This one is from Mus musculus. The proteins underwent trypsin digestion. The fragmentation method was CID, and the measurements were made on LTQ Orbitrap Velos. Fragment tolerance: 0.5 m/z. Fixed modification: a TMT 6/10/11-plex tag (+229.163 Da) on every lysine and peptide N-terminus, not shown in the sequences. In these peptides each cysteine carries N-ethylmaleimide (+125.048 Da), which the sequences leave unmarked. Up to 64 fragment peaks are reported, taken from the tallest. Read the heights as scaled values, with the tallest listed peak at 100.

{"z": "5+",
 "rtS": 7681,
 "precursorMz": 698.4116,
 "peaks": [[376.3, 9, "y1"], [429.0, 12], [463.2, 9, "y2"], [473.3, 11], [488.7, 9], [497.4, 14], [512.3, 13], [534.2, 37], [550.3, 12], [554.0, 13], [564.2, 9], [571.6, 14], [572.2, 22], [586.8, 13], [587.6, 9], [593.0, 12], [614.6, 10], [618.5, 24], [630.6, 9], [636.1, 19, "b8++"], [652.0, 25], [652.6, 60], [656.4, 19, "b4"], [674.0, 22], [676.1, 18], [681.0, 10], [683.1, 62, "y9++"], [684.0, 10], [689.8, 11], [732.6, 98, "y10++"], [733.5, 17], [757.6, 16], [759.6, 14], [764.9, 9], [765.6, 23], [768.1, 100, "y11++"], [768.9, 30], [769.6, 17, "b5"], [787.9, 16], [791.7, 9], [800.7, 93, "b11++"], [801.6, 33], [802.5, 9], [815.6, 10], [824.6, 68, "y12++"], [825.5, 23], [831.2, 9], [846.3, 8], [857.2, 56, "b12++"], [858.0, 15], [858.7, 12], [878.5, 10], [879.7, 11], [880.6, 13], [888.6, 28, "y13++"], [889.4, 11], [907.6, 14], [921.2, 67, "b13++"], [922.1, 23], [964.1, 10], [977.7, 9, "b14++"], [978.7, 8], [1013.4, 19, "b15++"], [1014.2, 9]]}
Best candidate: IISLLSGKEEAIQLAVEELHQQHSK
Confidence: almost certain
Modifications: only the fixed ones | Elemental formula: C147[13C]12H266N37[15N]3O46 | Calculated mass: 3487.0019 Da | Precursor mass error: +5.7 ppm | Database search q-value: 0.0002 | From protein: Golgb1 protein (Golgb1, B2RWW2) | Protein positions: 2372-2396 | Organism: Mus musculus | Measured neutral mass: 3487.022 Da | Order taken from the database: I1-L4, S6-K8, E9-A11, E17-H23